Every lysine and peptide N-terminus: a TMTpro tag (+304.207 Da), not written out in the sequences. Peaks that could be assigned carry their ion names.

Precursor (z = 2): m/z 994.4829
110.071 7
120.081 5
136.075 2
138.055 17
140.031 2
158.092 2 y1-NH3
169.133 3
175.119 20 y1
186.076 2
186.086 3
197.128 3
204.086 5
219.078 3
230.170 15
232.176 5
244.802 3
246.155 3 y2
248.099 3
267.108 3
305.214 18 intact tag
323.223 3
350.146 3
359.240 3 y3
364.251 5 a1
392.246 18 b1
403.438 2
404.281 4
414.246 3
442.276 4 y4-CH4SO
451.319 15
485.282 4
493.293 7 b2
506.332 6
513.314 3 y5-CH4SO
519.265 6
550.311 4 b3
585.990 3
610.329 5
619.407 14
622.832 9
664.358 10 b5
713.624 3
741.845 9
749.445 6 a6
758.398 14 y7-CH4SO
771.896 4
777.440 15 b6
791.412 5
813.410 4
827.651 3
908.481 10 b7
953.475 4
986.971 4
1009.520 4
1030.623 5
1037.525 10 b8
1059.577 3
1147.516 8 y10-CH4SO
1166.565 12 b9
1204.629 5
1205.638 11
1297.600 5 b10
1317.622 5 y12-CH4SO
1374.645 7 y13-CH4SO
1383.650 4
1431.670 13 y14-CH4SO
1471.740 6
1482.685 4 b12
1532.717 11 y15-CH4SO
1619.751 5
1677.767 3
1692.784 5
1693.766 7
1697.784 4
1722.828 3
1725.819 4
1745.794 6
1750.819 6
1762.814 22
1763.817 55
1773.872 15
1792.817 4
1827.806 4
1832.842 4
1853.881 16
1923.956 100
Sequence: STGGGLMEEMNAM[Oxidation]LAR
Match confidence: 0.99
Next best: n/a
Mods: oxidation on M13
Molecular formula: C74[13C]7H139N21[15N]2O28S3
Monoisotopic mass: 1986.9498 Da
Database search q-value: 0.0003
Source protein: Vasodilator-stimulated phosphoprotein (Vasp, P70460)
Protein positions: 254-269
Measured neutral mass: 1986.951 Da
Order not fixed by the main ion series: N11-A12

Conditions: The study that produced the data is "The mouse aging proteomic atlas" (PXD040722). The origin of the sample is Mus musculus. Conditions of this sample: strain: C57BL/6J; genotype: wild type; mixed in run: ages 6, 15, 24 and 30 months. For digestion, trypsin was used. Measured on Orbitrap Fusion Lumos.